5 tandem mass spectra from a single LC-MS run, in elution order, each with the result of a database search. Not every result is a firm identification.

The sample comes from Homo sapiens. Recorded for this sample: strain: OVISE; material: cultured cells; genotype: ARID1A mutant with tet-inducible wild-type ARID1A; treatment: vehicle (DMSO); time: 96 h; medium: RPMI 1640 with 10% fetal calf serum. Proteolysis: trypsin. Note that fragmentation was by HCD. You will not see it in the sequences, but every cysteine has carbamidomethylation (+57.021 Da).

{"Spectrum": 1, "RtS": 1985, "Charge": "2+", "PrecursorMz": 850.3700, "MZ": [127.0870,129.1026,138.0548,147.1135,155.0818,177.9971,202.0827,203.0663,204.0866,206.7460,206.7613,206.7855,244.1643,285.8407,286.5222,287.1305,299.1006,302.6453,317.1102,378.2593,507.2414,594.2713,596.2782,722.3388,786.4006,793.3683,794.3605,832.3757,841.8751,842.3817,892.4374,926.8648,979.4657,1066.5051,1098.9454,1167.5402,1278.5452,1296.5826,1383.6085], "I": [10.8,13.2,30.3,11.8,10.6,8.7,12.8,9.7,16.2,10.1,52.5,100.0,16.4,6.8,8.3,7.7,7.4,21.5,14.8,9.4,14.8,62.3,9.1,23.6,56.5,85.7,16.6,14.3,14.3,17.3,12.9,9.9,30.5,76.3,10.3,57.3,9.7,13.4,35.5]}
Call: SNDSETSSVAQSGSESK
P(correct): 0.60
Alternative assignments: SNN[Deamidated]SETSSVAQSGSESK (prob. 0.20); SN[Deamidated]NSETSSVAQSGSESK (prob. 0.10)
Neutral mass: 1698.725 Da
Fragment annotation for the leading candidate:
* 793.3683 = y8
* 1066.5051 = y11
* 594.2713 = y6
* 1167.5402 = y12
* 1383.6085 = y14
* 979.4657 = y10
* 722.3388 = y7
* 317.1102 = b3
* 507.2414 = y5
* 1296.5826 = y13
* 129.1026 = y1-18
* 892.4374 = y9
* 202.0827 = b2
* 147.1135 = y1
* 203.0663 = DS internal
* 299.1006 = b3-18

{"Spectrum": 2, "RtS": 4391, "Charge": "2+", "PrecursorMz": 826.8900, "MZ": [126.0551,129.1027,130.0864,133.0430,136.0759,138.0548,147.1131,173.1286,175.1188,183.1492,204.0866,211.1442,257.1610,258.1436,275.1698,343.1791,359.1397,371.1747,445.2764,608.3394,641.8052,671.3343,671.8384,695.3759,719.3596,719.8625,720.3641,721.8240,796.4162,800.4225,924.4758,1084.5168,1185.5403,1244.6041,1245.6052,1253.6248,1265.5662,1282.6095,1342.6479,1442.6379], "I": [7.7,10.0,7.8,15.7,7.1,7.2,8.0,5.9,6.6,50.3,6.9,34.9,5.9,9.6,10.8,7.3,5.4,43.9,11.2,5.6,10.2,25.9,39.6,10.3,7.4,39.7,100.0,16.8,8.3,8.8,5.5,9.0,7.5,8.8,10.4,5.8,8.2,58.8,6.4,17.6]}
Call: PICPTCQTSYGIQK
P(correct): 0.99
Monoisotopic mass: 1651.7698 Da | Precursor error: -2.6 ppm | Cleavages seen: 10 of 13 | Neutral mass: 1651.765 Da
Fragment annotation:
* 1282.6095 = y11
* 183.1492 = a2
* 371.1747 = b3
* 211.1442 = b2
* 1442.6379 = y12
* 721.8240 = y12^2
* 133.0430 = immonium C(cam)
* 445.2764 = y4
* 275.1698 = y2
* 695.3759 = y6
* 641.8052 = y11^2
* 129.1027 = y1-18
* 258.1436 = y2-17
* 1084.5168 = y9
* 796.4162 = y7
* 147.1131 = y1
* 130.0864 = y1-17
* 343.1791 = a3
* 136.0759 = immonium Y
* 257.1610 = y2-18
* 608.3394 = y5
* 924.4758 = y8
* 359.1397 = CPT internal

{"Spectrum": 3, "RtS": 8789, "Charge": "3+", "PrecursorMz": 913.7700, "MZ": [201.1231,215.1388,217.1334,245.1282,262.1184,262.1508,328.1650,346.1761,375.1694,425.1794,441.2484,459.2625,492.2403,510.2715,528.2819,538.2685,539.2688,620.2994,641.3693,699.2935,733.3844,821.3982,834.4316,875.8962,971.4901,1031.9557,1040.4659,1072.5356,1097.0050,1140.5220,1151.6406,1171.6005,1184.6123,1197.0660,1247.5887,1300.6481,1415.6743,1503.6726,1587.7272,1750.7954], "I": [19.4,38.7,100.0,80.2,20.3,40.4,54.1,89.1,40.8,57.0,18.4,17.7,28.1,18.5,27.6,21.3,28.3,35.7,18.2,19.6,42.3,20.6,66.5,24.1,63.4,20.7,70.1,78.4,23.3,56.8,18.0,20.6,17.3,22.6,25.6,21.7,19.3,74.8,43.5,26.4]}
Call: PFTLSISNQYGDDEVTHTLQTESR via the M+1 peak
P(correct): 0.90
Monoisotopic mass: 2737.2831 Da | Cleavages seen: 17 of 23 | Neutral mass: 2738.288 Da (M+1 peak)
Fragment annotation:
* 217.1334 = a2
* 346.1761 = b3
* 245.1282 = b2
* 1072.5356 = y9
* 1040.4659 = y18^2
* 834.4316 = y7
* 971.4901 = y8
* 1140.5220 = y20^2
* 328.1650 = b3-18
* 1587.7272 = y14
* 733.3844 = y6
* 262.1508 = y2
* 215.1388 = TL internal
* 620.2994 = y5
* 492.2403 = y4
* 528.2819 = b5-18
* 1750.7954 = y15
* 1247.5887 = y22^2
* 875.8962 = y15^2
* 1097.0050 = y19^2
* 1197.0660 = y21^2
* 1300.6481 = y11
* 1031.9557 = y18-17^2
* 1171.6005 = y10
* 201.1231 = LS internal
* 1415.6743 = y12
* 441.2484 = b4-18
* 641.3693 = b6-18
* 459.2625 = b4

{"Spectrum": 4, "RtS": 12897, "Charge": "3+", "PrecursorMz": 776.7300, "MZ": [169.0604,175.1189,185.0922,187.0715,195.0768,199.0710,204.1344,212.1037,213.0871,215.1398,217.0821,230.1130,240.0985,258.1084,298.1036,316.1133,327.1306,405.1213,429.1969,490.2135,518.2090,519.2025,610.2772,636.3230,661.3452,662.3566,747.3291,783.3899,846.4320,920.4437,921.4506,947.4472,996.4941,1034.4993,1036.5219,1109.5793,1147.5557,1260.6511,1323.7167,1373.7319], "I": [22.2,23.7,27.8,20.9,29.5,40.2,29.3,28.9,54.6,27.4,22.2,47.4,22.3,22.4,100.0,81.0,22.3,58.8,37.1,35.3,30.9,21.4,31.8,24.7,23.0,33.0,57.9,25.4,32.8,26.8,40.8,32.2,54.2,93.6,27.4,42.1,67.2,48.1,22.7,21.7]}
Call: QEPDNTGVLLLLSSIHFQCR via the M+1 peak
P(correct): 0.60
Alternative assignments: QEPDN[Deamidated]TGVLLLLSSIHFQCR (prob. 0.30)
Neutral mass: 2327.168 Da (M+1 peak)
Fragment annotation for the leading candidate:
* 1147.5557 = y9
* 747.3291 = y5
* 1260.6511 = y10
* 230.1130 = a2
* 947.4472 = y7
* 610.2772 = y4
* 175.1189 = y1
* 258.1084 = b2
* 240.0985 = b2-18
* 327.1306 = PDN internal
* 1373.7319 = y11

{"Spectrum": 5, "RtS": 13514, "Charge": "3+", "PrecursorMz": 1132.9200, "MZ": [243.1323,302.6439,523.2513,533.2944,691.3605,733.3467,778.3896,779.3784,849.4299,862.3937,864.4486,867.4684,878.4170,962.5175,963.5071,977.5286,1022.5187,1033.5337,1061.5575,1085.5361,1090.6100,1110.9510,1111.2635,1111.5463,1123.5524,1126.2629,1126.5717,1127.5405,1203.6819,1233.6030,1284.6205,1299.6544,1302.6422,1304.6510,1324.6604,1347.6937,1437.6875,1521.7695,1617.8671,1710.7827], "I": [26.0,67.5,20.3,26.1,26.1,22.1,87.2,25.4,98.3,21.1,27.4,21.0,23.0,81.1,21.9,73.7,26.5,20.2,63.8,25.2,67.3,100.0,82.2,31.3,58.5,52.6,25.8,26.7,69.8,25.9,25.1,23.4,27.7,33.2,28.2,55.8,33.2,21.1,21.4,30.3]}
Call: IISLADNHILLWDLQESSSQAVLASSASLEGK via the M+1 peak
P(correct): 0.45
Alternative assignments: IISLADNHILLWDLQ[Deamidated]ESSSQAVLASSASLEGK (prob. 0.40)
Neutral mass: 3395.738 Da (M+1 peak)
Fragment annotation for the leading candidate:
* 849.4299 = y9
* 778.3896 = y8
* 962.5175 = y10
* 977.5286 = b9
* 1090.6100 = b10
* 1347.6937 = y14
* 864.4486 = b8
* 691.3605 = y7
* 533.2944 = y5
* 1126.5717 = parent-18^3
* 1521.7695 = y16